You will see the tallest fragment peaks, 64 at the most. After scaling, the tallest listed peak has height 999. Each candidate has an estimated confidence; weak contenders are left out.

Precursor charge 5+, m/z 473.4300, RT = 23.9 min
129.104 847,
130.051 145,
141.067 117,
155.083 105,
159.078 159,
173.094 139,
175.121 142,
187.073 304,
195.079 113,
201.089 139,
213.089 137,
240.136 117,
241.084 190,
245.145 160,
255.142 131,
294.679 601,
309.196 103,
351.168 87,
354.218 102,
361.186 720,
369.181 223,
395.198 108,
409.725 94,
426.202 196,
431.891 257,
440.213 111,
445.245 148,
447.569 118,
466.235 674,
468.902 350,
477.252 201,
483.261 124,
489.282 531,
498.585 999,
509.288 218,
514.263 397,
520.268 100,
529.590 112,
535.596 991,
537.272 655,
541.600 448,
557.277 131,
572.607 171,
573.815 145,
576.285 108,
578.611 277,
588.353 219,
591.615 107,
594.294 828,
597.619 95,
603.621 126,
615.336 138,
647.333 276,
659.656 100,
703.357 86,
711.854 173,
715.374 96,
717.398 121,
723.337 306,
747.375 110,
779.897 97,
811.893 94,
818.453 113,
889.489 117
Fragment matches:
ion	m/z
y(1) +R	175.121
y(3) +GE	361.186
y(4) +K	489.282
y(4)^2+	245.145
y(5) +V	588.353
y(5)^2+	294.679
y(6) +E	717.398
y(7)^2+ +T	409.725
y(8) +A	889.489
y(8)^2+	445.245
y(9)^2+ +K	509.288
y(10)^2+ +E	573.815
y(11)^2+ +M(ox)	647.333
y(11)^3+	431.891
y(12)^2+ +E	711.854
y(13)^2+ +A	747.375
y(13)^3+	498.585
y(14)^2+ +E	811.893
y(14)^3+	541.600
y(16)^3+ +GE	603.621
y(18)^3+ +PA	659.656
y(11)-64^2+	615.336
y(13)-64^2+	715.374
y(14)-64^2+	779.897
b(2)-18	241.084
b(3)-18	369.181
b(4)-18	466.235
b(5)-18	537.272
b(6)-18	594.294
b(7)-18	723.337
int(AT-18)	155.083
int(GE-28)	159.078
int(AT)	173.094
int(GE)	187.073
int(EA)	201.089
int(KPAG)	354.218
Proposed sequence: EEKPAGEEAEM(ox)EKATEVKGER
Probability correct: 99%
Molecular formula: C96H159N27O40S | Error: +7.5 ppm | Intensity explained: 64% | Bond coverage: 15 of 20 | Protein's organism: Homo sapiens | Measured neutral mass: 2362.114 Da | Order not fixed by the main ion series: E1-K3, P4-A5, G6-E7, G19-E20

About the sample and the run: The sample is from Homo sapiens. Digest: trypsin. The method of fragmentation was HCD.